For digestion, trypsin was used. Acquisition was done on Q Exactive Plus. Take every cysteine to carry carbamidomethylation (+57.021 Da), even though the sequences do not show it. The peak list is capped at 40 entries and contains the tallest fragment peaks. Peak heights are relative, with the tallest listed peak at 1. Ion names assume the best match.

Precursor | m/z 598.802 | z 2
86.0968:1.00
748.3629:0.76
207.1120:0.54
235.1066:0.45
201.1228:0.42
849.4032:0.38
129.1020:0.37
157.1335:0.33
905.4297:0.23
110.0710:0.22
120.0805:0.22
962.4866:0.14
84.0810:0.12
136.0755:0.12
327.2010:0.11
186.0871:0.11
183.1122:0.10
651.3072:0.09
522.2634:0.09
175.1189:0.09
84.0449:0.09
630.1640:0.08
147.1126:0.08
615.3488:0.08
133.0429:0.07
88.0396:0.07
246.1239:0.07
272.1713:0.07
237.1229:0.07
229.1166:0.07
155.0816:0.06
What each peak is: y1 +R (175.1189) | y2 +P (272.1713) | y4 +YS (522.2634) | y5 +E (651.3072) | y6 +P (748.3629) | y7 +T (849.4032) | y8 +I (962.4866) | b2 +SF (235.1066) | a2 (207.1120) | immonium E-H2O (84.0449) | immonium L/I (86.0968) | immonium F (120.0805) | immonium Y (136.0755)
Assignment: SFITPEYSPR (confident)
Theoretical neutral mass: 1195.5873 Da; Backbone bonds with an ion: 7 of 9; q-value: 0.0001; Protein match: Eukaryotic translation initiation factor 3 subunit B (PBANKA_1232500, A0A509ANK3); Residues: 292-301; Neutral mass: 1195.589 Da